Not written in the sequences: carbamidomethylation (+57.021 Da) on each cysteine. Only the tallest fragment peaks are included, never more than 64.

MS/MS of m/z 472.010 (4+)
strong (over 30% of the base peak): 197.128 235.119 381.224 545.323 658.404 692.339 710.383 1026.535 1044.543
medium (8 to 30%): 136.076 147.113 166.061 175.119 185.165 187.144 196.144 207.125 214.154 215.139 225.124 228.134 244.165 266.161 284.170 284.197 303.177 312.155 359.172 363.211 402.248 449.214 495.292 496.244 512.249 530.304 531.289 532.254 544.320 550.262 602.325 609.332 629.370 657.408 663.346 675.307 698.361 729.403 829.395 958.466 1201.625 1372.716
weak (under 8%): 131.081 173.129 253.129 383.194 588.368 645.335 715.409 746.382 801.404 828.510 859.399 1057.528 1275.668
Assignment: QLSAIPHVDTITIDPHK
Reliability: 99%
Alternative assignments: n/a
PTMs: none | Matched intensity: 36% | Residues the ladder does not order: Q1-I5, H7-I11
Fragment assignments: 381.224 y(3), 710.383 y(6), 1044.543 b(10)-H2O, 284.170 y(2), 1372.716 y(12), 663.346 PHVDTI internal, 609.332 y(5), 363.211 y(3)-H2O, 729.403 b(7)-H2O, 214.154 a(2), 550.262 PHVDT internal, 495.292 b(5)-H2O, 266.161 y(2)-H2O, 449.214 PHVD internal, 496.244 y(4), 147.113 y(1), 225.124 b(2)-NH3, 312.155 b(3)-NH3, 1275.668 y(11), 383.194 b(4)-NH3

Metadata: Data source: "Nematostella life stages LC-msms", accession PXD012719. Species of origin: Nematostella vectensis. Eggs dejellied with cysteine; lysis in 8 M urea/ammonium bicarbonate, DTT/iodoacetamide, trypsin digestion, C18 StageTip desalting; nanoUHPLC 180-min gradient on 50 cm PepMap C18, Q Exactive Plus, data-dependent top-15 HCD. Enzymatic digestion was performed using trypsin. Fragment m/z values are singly charged equivalents where a charge could be assigned, and as recorded otherwise.